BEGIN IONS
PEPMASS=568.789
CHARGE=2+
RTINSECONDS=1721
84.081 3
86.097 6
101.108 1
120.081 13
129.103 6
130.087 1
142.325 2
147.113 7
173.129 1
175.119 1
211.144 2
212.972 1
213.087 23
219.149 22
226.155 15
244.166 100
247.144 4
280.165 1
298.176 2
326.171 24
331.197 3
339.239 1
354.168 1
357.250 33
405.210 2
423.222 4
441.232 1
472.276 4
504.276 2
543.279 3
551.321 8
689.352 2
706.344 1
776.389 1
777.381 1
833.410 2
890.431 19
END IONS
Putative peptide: FVSNVTEANR (75%); ETKLEGM[Oxidation]SPK via the M+1 peak (5%)
Measured neutral mass: 1135.563 Da
Ions assigned for the first candidate: F immonium at 120.081, y1 at 175.119, a2 at 219.149, b2 at 247.144, y6 at 689.352, b7 at 777.381, y8 at 890.431

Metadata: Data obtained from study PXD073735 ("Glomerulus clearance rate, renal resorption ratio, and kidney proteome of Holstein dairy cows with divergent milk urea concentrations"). The biological source of the sample is Bos taurus. Sample details: strain: German Holstein; material: kidney cortex and medulla; medium: total mixed ration, 15% crude protein. Protease for the digest: trypsin. The instrument used was Q Exactive HF.